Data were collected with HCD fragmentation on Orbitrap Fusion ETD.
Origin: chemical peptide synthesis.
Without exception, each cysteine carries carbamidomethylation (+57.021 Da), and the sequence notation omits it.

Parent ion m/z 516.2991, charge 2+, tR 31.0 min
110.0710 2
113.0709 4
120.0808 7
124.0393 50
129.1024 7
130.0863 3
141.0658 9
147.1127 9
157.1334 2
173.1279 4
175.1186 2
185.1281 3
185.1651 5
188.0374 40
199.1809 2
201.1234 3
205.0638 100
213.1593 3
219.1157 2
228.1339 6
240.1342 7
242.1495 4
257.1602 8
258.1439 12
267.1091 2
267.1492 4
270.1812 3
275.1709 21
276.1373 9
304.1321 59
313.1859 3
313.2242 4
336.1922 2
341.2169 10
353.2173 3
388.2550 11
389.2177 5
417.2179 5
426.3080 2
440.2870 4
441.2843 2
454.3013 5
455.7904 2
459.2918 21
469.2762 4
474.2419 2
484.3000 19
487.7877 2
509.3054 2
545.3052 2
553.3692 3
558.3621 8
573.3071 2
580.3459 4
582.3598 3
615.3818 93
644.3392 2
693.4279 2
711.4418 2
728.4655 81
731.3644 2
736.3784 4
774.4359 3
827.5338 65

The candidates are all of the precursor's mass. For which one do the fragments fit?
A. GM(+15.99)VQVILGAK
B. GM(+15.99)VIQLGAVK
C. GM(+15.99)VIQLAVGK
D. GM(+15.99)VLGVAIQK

Chosen: D (GM(+15.99)VLGVAIQK).

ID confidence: very strong
Fragment matches: {"y1-H2O": 129.1024, "y1-NH3": 130.0863, "b2-CH4SO": 141.0658, "y1": 147.1127, "internal AI-CO": 157.1334, "internal AI": 185.1281, "internal VL-CO": 185.1651, "b2": 205.0638, "internal VL": 213.1593, "internal GVA": 228.1339, "b3-CH4SO": 240.1342, "internal IQ": 242.1495, "y2-H2O": 257.1602, "y2-NH3": 258.1439, "internal VLG": 270.1812, "y2": 275.1709, "a3": 276.1373, "b3": 304.1321, "internal AIQ": 313.1859, "internal LGVA": 341.2169, "b4-CH4SO": 353.2173, "y3": 388.2550, "a4": 389.2177, "b4": 417.2179, "y4-H2O": 441.2843, "y9-CH4SO++": 455.7904, "y4": 459.2918, "b5": 474.2419, "parent-CH4SO++": 484.3000, "y9++": 487.7877, "b6-CH4SO": 509.3054, "a6": 545.3052, "y5": 558.3621, "b6": 573.3071, "b7-CH4SO": 580.3459, "y6": 615.3818, "b7": 644.3392, "b8-CH4SO": 693.4279, "y7-NH3": 711.4418, "y7": 728.4655, "y8": 827.5338}